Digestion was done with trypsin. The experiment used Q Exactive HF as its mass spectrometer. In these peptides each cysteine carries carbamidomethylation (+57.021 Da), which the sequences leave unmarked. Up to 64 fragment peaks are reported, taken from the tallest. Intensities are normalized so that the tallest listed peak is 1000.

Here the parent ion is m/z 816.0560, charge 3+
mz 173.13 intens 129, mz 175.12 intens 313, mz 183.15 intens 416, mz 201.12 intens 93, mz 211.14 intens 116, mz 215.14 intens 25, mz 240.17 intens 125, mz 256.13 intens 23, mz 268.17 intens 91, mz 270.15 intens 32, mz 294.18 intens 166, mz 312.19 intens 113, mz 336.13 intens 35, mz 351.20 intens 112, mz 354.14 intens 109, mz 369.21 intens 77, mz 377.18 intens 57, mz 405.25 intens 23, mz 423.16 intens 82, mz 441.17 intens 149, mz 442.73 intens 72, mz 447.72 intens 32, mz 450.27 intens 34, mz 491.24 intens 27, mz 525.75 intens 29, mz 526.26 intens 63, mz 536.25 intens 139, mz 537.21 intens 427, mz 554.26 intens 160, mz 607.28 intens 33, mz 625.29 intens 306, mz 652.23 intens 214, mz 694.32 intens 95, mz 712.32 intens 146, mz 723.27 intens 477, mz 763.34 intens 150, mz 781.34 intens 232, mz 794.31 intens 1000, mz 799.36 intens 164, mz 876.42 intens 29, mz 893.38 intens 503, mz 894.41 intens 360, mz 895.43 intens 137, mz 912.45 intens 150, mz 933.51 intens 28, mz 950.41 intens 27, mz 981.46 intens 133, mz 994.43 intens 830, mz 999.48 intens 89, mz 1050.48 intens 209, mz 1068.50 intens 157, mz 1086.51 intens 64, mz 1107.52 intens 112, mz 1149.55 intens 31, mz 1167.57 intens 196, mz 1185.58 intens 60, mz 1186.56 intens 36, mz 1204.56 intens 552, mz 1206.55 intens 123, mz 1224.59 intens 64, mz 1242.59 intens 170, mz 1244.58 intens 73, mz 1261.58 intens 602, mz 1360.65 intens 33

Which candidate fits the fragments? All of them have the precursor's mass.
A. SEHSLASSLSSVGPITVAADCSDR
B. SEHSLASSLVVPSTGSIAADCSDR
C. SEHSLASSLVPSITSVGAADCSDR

Option A: SEHSLASSLSSVGPITVAADCSDR. Per candidate, the matched b and y ions number 23 for A, 14 for B and 14 for C.

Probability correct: 0.99
Peak labels: 794.31: y7; 994.43: y9; 1261.58: y12; 1204.56: y11; 893.38: y8; 723.27: y6; 537.21: y4; 183.15: internal-PI-CO; 175.12: y1; 625.29: b6; 781.34: b8-H2O; 652.23: y5; 1167.57: b12-H2O; 1242.59: b13; 294.18: internal-PIT-H2O; 799.36: b8; 554.26: b5; 1068.50: b11-H2O; 912.45: b9; 441.17: b4; 712.32: b7; 536.25: b5-H2O; 981.46: b10-H2O; 173.13: internal-SL-CO; 211.14: internal-PI; 312.19: internal-PIT; 1107.52: y10; 354.14: b3; 694.32: b7-H2O; 201.12: internal-SL; 268.17: internal-GPI; 999.48: b10; 423.16: b4-H2O; 369.21: internal-GPIT; 1224.59: b13-H2O; 1086.51: b11; 1185.58: b12; 377.18: y3; 336.13: b3-H2O; 607.28: b6-H2O; 1360.65: y13; 447.72: b9-H2O(2+); 491.24: b10-H2O(2+); 215.14: internal-IT